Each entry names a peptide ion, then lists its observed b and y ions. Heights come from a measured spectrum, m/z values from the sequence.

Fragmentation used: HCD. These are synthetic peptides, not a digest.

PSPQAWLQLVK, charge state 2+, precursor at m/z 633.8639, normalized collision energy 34
147.11 58 y1
185.09 38 b2
246.18 20 y2
359.27 15 y3
410.20 5 b4
481.24 7 b5
487.32 23 y4
493.30 2 y8^2
541.82 96 y9^2
585.34 4 y10^2
600.41 28 y5
667.32 6 b6
780.40 6 b7
786.49 44 y6
857.52 100 y7
908.46 6 b8
985.58 40 y8
1021.55 4 b9
1082.64 54 y9
1169.67 18 y10

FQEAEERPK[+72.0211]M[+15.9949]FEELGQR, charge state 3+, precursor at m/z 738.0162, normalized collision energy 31
175.12 41 y1
276.13 53 b2
303.18 2 y2
360.20 13 y3
405.18 17 b3
439.72 2 y7^2
473.28 7 y4
476.21 2 b4
513.24 7 y8^2
594.29 1 b9^2
602.33 7 y5
605.26 1 b5
613.30 3 y9^2
661.82 2 y10^2
731.37 10 y6
739.87 4 y11^2
804.40 19 y12^2
868.92 17 y13^2
878.44 2 y7
890.40 1 b7
904.44 36 y14^2
926.92 5 b14^2
968.96 100 y15^2
1025.47 2 y8
1032.99 6 y16^2
1322.64 9 y10

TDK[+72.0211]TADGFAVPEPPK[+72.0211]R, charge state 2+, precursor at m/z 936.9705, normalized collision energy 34
175.12 29 y1
417.20 15 b3
472.29 5 y3
518.25 9 b4
569.34 89 y4
795.44 100 y6
894.50 16 y7
965.54 24 y8
1112.61 8 y9
1169.63 26 y10
1284.66 24 y11
1355.70 11 y12
1456.74 12 y13

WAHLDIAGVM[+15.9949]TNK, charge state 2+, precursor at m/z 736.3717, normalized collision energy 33
147.11 14 y1
258.12 4 b2
261.16 19 y2
362.20 19 y3
395.18 100 b3
482.26 2 b9^2
508.27 13 b4
509.24 21 y4
607.81 54 y11^2
608.31 36 y5
623.29 27 b5
643.33 9 y12^2
665.33 22 y6
736.37 67 y7
736.38 67 b6
807.41 12 b7
849.45 18 y8
864.44 18 b8
963.50 18 b9
964.48 59 y9
1077.56 41 y10
1110.54 5 b10
1214.62 6 y11
1285.66 2 y12

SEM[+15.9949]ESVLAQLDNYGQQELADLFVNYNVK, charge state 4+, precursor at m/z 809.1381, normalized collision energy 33
147.11 99 y1
217.08 33 b2
360.22 47 y3
364.12 23 b3
493.16 35 b4
523.29 45 y4
637.33 85 y5
679.26 45 b6
736.40 94 y6
792.34 57 b7
883.47 100 y7
996.55 24 y8
1111.58 67 y9
1182.62 66 y10

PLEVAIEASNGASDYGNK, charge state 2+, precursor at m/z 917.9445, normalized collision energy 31
147.11 5 y1
211.14 48 b2
261.16 5 y2
318.18 11 y3
340.19 100 b3
439.26 40 b4
481.24 29 y4
510.29 54 b5
596.27 9 y5
623.38 16 b6
663.30 1 y13^2
683.30 17 y6
698.82 1 y14^2
752.42 6 b7
754.34 7 y7
811.36 14 y8
823.46 4 b8
910.49 1 b9
925.40 10 y9
1012.43 26 y10
1024.53 1 b10
1081.55 1 b11
1083.47 27 y11
1152.59 1 b12
1212.51 41 y12
1325.60 25 y13
1396.63 26 y14
1495.70 7 y15
1517.71 1 b15
1624.74 5 y16
1737.83 1 y17

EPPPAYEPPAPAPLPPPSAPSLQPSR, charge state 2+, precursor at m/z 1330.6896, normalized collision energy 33
175.12 11 y1
227.10 6 b2
359.20 12 y3
655.31 14 b6
784.35 9 b7
784.43 9 y7
890.49 6 y18^2
939.02 100 y19^2
1039.55 7 y10
1049.49 6 b10
1136.61 14 y11
1217.64 16 y24^2
1233.66 77 y12
1266.17 4 y25^2
1443.80 31 y14
1611.89 29 y16
1682.92 6 y17
1779.98 10 y18
1877.03 30 y19

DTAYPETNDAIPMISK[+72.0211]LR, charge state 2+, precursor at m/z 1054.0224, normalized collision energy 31
175.12 5 y1
217.08 4 b2
288.12 28 b3
288.20 1 y2
451.18 5 b4
488.32 3 y3
548.24 2 b5
575.35 9 y4
688.44 1 y5
778.33 1 b7
780.41 1 y13^2
819.48 1 y6
828.93 22 y14^2
910.47 7 y15^2
916.53 100 y7
1029.61 10 y8
1078.43 2 b10
1100.65 8 y9
1191.52 1 b11
1215.68 4 y10
1329.72 5 y11
1430.77 8 y12
1559.81 1 y13
1619.73 1 b15
1656.86 34 y14
1819.93 1 y15

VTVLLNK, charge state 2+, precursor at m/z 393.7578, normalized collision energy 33
147.11 33 y1
201.12 3 b2
261.16 100 y2
300.19 81 b3
344.22 3 y6^2
374.24 60 y3
413.28 26 b4
487.32 45 y4
526.36 2 b5
687.44 37 y6

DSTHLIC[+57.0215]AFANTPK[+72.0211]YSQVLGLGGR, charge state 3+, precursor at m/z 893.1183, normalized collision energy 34
175.12 100 y1
289.16 46 y3
459.27 26 y5
554.26 27 b5
572.35 42 y6
667.34 39 b6
886.51 76 y9
1049.57 48 y10
1249.69 33 y11
1346.74 63 y12

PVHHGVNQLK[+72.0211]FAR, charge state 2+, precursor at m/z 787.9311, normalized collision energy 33
175.12 15 y1
197.13 2 b2
246.16 2 y2
334.19 26 b3
371.19 1 b7^2
393.22 5 y3
435.22 1 b8^2
471.25 7 b4
528.27 4 b5
593.34 4 y4
621.34 45 y10^2
627.34 2 b6
689.87 33 y11^2
706.42 3 y5
739.40 4 y12^2
741.38 2 b7
834.48 4 y6
869.44 2 b8
948.53 19 y7
982.52 3 b9
1047.59 13 y8
1104.62 100 y9
1182.64 2 b10
1241.67 66 y10
1329.71 1 b11
1378.73 6 y11
1400.74 1 b12

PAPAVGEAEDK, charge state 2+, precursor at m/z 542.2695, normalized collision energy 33
147.11 7 y1
169.10 69 b2
262.14 14 y2
266.15 3 b3
337.19 6 b4
374.18 1 y7^2
391.18 2 y3
409.70 1 y8^2
436.26 2 b5
458.22 100 y9^2
462.22 11 y4
493.74 5 y10^2
591.26 4 y5
622.32 1 b7
648.28 43 y6
693.36 1 b8
747.35 52 y7
818.39 41 y8
822.40 1 b9
915.44 85 y9
937.43 1 b10
986.48 11 y10

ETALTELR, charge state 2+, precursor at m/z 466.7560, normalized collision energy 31
175.12 24 y1
231.10 12 b2
259.65 2 y4^2
288.20 33 y2
302.13 3 b3
316.19 3 y5^2
351.71 1 y6^2
415.22 2 b4
417.25 25 y3
518.29 100 y4
631.38 32 y5
702.41 48 y6
758.39 2 b7
803.46 5 y7